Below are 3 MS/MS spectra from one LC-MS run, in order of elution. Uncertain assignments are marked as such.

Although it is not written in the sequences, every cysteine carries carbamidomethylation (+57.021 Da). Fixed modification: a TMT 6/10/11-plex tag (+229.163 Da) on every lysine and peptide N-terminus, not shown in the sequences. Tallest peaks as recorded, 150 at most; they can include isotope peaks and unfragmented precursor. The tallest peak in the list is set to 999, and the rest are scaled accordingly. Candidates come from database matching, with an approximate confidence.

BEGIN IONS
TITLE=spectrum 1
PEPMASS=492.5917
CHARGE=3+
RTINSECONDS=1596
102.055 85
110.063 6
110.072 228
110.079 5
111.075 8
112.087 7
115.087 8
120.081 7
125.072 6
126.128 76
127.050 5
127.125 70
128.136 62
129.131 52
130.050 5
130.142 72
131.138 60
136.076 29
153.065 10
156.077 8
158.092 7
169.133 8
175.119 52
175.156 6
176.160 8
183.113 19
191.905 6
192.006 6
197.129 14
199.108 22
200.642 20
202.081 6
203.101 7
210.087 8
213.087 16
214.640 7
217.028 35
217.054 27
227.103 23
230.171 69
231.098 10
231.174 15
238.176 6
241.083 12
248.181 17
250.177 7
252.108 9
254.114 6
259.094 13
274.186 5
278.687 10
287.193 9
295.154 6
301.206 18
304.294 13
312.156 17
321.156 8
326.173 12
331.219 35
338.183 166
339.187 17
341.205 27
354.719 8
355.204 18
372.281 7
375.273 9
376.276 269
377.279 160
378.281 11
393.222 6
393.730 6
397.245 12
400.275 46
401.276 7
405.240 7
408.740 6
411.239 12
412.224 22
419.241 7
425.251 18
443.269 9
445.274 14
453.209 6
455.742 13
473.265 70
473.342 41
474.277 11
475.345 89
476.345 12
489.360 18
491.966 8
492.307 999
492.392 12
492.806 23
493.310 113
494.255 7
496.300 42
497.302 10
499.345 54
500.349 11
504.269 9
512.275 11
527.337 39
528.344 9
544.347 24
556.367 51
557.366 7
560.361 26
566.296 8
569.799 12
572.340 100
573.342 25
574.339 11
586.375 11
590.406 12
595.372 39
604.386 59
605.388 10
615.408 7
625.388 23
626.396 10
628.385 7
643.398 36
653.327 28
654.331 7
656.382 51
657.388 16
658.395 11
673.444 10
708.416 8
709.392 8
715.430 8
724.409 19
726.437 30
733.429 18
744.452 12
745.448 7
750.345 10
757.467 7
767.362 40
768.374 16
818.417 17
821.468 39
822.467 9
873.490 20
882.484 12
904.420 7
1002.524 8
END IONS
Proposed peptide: GWVHNSIDYR
Chance of being right: 0.99
Alternative assignments: n/a
Molecular formula: C64[13C]4H99N18[15N]O18
Calculated mass: 1474.7520 Da
Ions assigned: 175.12 y1 | 338.18 y2 | 453.21 y3 | 566.30 y4 | 653.33 y5 | 767.36 y6 | 904.42 y7 | 287.19 b1 | 473.27 b2 | 572.34 b3 | 709.39 b4 | 355.20 b4^2 | 412.22 b5^2 | 455.74 b6^2 | 569.80 b8^2 | 158.09 y1-17 | 321.16 y2-17 | 750.35 y6-17 | 445.27 a2 | 544.35 a3 | 110.07 imm(H) | 112.09 imm(R-17) | 136.08 imm(Y) | 230.17 tag ion | 126.13 tag reporter | 127.13 tag reporter | 128.14 tag reporter | 129.13 tag reporter | 130.14 tag reporter | 131.14 tag reporter | 111.08 imm(H)+i | 231.17 tag ion+i | 339.19 y2+i | 573.34 b3+i | 654.33 y5+i
Likely interfering peptide: TPVEPEVAIHR, 3+, precursor 492.95. Ions: 496.30 y4 | 527.34 b3 | 595.37 y5 | 656.38 b4 | 724.41 y6 | 821.47 y7 | 882.48 b6

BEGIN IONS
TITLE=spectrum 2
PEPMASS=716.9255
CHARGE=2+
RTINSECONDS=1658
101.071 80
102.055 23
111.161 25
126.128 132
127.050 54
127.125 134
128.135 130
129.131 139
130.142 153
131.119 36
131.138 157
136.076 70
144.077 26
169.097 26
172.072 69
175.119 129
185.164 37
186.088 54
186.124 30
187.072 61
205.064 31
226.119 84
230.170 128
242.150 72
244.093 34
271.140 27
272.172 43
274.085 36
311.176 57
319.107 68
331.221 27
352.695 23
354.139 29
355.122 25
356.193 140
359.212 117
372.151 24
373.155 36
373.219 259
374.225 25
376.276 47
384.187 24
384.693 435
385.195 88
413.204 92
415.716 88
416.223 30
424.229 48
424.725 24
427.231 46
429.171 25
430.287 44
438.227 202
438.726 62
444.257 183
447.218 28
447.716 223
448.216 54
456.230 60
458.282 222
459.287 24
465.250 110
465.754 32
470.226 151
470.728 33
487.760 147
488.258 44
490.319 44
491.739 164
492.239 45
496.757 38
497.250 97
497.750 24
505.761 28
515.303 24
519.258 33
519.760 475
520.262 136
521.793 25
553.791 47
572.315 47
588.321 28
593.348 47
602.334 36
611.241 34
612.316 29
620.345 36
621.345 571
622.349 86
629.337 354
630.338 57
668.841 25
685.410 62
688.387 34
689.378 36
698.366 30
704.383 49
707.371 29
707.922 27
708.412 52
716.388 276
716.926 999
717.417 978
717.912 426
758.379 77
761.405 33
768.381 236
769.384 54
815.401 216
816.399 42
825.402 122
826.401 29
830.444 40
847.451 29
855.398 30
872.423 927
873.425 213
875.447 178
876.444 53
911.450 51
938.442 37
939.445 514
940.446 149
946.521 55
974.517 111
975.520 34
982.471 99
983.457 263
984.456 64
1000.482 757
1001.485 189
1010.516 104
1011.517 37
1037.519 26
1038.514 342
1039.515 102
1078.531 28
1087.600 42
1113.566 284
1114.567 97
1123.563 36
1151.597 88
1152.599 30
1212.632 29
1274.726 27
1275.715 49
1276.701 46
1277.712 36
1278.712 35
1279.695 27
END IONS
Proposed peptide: ETQEIINK
Chance of being right: 0.60
Alternative assignments: n/a
Ions assigned: 376.28 y1 | 490.32 y2 | 359.21 b1 | 588.32 b3 | 830.44 b5 | 331.22 a1 | 707.92 precursor-18^2 | 708.41 precursor-17^2 | 716.93 precursor^2 | 101.07 imm(Q) | 102.06 imm(E) | 230.17 tag ion | 126.13 tag reporter | 127.13 tag reporter | 128.14 tag reporter | 129.13 tag reporter | 130.14 tag reporter | 131.14 tag reporter
Likely interfering peptide: EVYM(ox)GNVIQGGEGQAPTR, 3+, precursor 717.70. Ions: 175.12 y1 | 373.22 y3 | 444.26 y4 | 458.28 b2 | 572.32 y5 | 621.35 b3 | 629.34 y6 | 758.38 y7 | 768.38 b4 | 815.40 y8 | 825.40 b5 | 872.42 y9 | 939.45 b6 | 1000.48 y10 | 1038.51 b7 | 1113.57 y11 | 1151.60 b8 | 1212.63 y12

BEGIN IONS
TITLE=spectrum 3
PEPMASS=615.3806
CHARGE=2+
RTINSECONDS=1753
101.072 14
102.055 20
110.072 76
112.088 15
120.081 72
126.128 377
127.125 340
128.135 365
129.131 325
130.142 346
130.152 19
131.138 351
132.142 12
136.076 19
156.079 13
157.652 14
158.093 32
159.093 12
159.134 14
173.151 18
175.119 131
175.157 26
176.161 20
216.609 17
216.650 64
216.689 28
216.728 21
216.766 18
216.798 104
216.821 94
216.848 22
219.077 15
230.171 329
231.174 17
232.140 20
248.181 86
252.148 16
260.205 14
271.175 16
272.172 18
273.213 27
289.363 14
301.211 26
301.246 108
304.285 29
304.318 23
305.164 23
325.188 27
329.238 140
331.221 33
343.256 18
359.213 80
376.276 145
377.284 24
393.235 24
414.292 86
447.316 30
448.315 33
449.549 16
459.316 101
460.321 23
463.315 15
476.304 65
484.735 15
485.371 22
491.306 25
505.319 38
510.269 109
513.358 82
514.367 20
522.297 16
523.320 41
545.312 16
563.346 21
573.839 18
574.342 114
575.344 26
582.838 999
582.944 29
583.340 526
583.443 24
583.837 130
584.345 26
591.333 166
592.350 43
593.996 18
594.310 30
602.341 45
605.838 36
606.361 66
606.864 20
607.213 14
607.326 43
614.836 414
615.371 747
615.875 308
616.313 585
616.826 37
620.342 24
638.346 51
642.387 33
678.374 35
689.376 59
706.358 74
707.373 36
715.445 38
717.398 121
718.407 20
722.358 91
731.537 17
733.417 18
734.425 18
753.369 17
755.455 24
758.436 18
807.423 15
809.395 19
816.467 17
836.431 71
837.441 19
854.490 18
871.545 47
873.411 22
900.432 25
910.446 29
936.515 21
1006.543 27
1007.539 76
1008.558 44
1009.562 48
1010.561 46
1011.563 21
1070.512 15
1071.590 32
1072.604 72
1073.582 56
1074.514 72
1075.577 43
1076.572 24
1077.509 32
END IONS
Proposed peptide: ALVPEDK
Chance of being right: 0.90
Alternative assignments: n/a
Molecular formula: C50[13C]8H98N10[15N]2O16
Calculated mass: 1228.7433 Da
Ions assigned: 376.28 y1 | 491.31 y2 | 620.34 y3 | 717.40 y4 | 816.47 y5 | 301.21 b1 | 414.29 b2 | 513.36 b3 | 854.49 b6 | 602.34 y3-18 | 273.21 a1 | 485.37 a3 | 102.06 imm(E) | 230.17 tag ion | 126.13 tag reporter | 127.13 tag reporter | 128.14 tag reporter | 129.13 tag reporter | 130.14 tag reporter | 131.14 tag reporter | 132.14 tag reporter+i | 231.17 tag ion+i | 718.41 y4+i
Likely interfering peptide: EFTDSTFR, 2+, precursor 616.31. Ions: 175.12 y1 | 510.27 y4 | 607.33 b3 | 722.36 b4 | 873.41 y7

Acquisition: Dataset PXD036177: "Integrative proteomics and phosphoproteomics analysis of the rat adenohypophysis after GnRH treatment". The sample originates from Rattus norvegicus. Sample conditions: material: adenohypophysis; multiplexed conditions: negative control and GnRH (gonadorelin) treated. Proteolysis was carried out with trypsin. Setup: Q Exactive HF, HCD.